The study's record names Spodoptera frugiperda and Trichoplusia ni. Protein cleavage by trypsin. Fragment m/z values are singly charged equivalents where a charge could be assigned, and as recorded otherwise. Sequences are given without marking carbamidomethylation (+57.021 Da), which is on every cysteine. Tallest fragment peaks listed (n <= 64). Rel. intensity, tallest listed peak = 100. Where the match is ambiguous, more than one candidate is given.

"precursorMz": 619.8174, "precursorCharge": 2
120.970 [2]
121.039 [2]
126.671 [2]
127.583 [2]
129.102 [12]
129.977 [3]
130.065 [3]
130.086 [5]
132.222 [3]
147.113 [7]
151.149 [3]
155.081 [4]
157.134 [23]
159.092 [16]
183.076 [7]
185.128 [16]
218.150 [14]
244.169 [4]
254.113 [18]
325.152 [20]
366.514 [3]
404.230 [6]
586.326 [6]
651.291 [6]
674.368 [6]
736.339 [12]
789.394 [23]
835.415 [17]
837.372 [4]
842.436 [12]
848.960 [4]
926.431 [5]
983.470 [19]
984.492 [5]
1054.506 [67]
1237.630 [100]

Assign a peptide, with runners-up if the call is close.
AIAGHDGNVWAK
Reliability: high

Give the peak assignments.
- 129.102: y1-H2O
- 130.086: y1-NH3
- 147.113: y1
- 157.134: a2
- 159.092: imm(W)
- 185.128: b2
- 218.150: y2
- 404.230: y3
- 674.368: y6
- 736.339: b8
- 789.394: y7
- 835.415: b9
- 983.470: y9
- 1054.506: y10

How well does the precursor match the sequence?
The deviation from the calculated m/z of 619.8175 is -0.1 ppm.

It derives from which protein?
Profilin (LOC118273211, I7G0X7, Spodoptera frugiperda), residues 21 to 32; the same sequence is also encoded elsewhere (other genes: 1).